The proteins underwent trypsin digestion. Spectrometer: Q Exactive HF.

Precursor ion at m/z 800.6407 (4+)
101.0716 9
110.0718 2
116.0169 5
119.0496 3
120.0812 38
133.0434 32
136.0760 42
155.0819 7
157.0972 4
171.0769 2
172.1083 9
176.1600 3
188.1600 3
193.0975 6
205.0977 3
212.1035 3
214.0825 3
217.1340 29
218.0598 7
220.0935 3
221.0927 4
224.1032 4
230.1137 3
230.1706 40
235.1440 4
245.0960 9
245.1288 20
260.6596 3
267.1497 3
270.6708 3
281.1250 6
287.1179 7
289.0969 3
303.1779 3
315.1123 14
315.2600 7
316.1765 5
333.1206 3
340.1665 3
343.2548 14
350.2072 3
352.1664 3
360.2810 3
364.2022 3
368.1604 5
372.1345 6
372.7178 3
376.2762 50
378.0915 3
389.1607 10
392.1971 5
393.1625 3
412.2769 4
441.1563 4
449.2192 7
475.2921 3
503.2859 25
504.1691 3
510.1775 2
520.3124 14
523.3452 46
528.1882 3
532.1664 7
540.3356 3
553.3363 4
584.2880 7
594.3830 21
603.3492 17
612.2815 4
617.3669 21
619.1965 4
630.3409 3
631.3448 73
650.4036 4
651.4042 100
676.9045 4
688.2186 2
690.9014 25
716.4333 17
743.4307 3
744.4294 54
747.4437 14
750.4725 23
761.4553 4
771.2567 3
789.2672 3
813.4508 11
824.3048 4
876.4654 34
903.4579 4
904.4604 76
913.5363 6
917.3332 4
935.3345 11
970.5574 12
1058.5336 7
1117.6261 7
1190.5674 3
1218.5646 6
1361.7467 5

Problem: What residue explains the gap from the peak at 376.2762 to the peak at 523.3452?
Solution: Delta = 147.0690; match: phenylalanine (F) (residue mass 147.0684).

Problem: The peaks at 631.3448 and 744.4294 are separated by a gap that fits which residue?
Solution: The step is 113.0846; leucine or isoleucine (L/I) has residue mass 113.0841 and matches it.

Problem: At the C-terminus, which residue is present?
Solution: Residue: lysine (K).

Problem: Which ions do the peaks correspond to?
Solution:
| m/z | ion |
|---|---|
| 376.2762 | y1 +K[TMT6plex] |
| 523.3452 | y2 +F |
| 594.3830 | y3 +A |
| 651.4042 | y4 +G |
| 750.4725 | y5 +V |
| 913.5363 | y6 +Y |
| 970.5574 | y7 +G |
| 1117.6261 | y8 +F |
| 1361.7467 | y10 +PF |
| 343.2548 | b1 +[TMT6plex]-L |
| 503.2859 | b2 +C[Carbamidomethyl] |
| 631.3448 | b3 +Q |
| 744.4294 | b4 +L |
| 904.4604 | b5 +C[Carbamidomethyl] |
| 1058.5336 | b7 +PG |
| 1218.5646 | b8 +C[Carbamidomethyl] |
| 315.2600 | a1 |
| 475.2921 | a2 |
| 603.3492 | a3 |
| 716.4333 | a4 |
| 876.4654 | a5 |
| 1190.5674 | a8 |
| 155.0819 | internal-PG |
| 157.0972 | internal-VG |
| 193.0975 | internal-GY-CO |
| 205.0977 | internal-FG |
| 212.1035 | internal-TQ-H2O |
| 217.1340 | internal-PF-CO |
| 218.0598 | internal-GC[Carbamidomethyl] |
| 221.0927 | internal-GY |
| 230.1137 | internal-TQ |
| 245.1288 | internal-PF |
| 289.0969 | internal-C[Carbamidomethyl]Q |
| 315.1123 | internal-C[Carbamidomethyl]PG |
| 352.1664 | internal-FFG |
| 368.1604 | internal-FGY |
| 372.1345 | internal-PGC[Carbamidomethyl]G |
| 378.0915 | internal-C[Carbamidomethyl]GC[Carbamidomethyl] |
| 392.1971 | internal-PFF |
| 449.2192 | internal-PFFG |
| 532.1664 | internal-PGC[Carbamidomethyl]GC[Carbamidomethyl] |
| 612.2815 | internal-PFFGY |
| 619.1965 | internal-PGC[Carbamidomethyl]GC[Carbamidomethyl]S |
| 101.0716 | Q immonium |
| 120.0812 | F immonium |
| 133.0434 | C(cam) immonium |
| 136.0760 | Y immonium |
| 230.1706 | intact tag |

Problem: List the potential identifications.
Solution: {"[TMT6plex]-LC[Carbamidomethyl]QLC[Carbamidomethyl]PGC[Carbamidomethyl]GC[Carbamidomethyl]SSTQPFFGYVGAFK[TMT6plex]": "very strong"}

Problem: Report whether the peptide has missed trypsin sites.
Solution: No missed sites.

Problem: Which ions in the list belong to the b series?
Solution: b1, b2, b3, b4, b5, b7 and b8.

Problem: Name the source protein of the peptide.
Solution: Serotransferrin (Tf, Q921I1), residues 189 to 212 (not unique: other genes encoding it, 1).

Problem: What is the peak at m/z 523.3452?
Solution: Ion: y2. m/z: 523.3452. Corresponds to the last 2 residues (FK), charge 1+.